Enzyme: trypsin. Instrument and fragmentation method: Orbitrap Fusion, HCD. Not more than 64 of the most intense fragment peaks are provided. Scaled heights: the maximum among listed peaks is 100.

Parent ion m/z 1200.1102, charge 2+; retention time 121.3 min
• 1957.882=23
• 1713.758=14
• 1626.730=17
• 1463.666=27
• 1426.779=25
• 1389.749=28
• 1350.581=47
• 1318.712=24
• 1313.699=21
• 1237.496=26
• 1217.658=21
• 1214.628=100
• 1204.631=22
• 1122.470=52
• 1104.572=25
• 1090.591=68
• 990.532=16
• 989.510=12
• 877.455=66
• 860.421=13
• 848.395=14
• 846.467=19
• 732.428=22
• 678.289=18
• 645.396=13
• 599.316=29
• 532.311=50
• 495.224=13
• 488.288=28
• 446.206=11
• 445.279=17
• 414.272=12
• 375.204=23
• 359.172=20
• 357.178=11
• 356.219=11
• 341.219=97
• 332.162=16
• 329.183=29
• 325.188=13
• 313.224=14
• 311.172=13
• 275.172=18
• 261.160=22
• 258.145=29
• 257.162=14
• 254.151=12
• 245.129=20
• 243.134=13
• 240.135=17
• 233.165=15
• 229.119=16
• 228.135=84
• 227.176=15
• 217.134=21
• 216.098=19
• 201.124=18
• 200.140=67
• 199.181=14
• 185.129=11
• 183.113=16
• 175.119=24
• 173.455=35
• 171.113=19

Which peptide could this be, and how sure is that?
NLIFLNTSEYNPFNSISGIQK
Conf.: 90%
Other candidates: nothing close

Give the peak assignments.
341.22 = b3 | 228.14 = b2 | 1090.59 = y10 | 200.14 = a2 | 532.31 = y5 | 258.15 = y2-NH3 | 329.18 = internal LNT | 488.29 = b4 | 375.20 = internal FLN | 732.43 = y7 | 1204.63 = y11 | 359.17 = internal NPF | 846.47 = y8 | 275.17 = y2 | 445.28 = y4 | 257.16 = y2-H2O | 313.22 = a3 | 311.17 = internal LNT-H2O | 645.40 = y6 | 446.21 = internal PFNS